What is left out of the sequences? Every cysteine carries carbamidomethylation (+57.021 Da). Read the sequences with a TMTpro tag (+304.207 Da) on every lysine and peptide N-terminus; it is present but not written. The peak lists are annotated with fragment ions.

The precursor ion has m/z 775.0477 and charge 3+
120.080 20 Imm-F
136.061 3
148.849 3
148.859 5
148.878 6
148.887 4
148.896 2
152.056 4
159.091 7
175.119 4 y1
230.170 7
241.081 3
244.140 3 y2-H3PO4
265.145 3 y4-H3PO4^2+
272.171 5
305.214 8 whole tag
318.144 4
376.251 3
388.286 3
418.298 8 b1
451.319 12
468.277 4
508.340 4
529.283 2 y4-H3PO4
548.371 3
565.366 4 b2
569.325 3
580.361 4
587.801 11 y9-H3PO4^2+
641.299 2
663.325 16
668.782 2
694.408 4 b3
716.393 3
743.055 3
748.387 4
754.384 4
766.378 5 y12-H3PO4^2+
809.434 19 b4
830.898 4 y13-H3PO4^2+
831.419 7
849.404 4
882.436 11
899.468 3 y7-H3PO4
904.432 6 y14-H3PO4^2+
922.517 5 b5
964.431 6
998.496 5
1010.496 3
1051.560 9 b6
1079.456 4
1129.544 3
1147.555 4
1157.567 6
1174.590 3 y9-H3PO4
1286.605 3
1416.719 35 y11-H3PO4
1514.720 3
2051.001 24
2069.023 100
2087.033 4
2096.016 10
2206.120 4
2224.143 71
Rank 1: LFEDLEFQQLERES(ph)R
How sure: near certain, 99%
PTMs: phosphorylation on S14; Chemical formula: C93[13C]7H157N24[15N]2O35P; Calculated monoisotopic mass: 2322.1218 Da; Precursor error: -0.2 ppm; Cleavages seen: 7 of 14; From protein: Pleckstrin homology-like domain family B member 1 (Phldb1, Q6PDH0); Protein positions: 809-823; Protein's organism: Mus musculus; Observed mass: 2322.121 Da

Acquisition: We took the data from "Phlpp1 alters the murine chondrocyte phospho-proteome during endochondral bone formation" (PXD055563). Organism: Mus musculus. Experimental condition: material: chondrocytes; extract: phosphopeptide enriched (Fe-NTA); fraction: 08. The protease used was trypsin. Spectra were acquired on Orbitrap Fusion Lumos.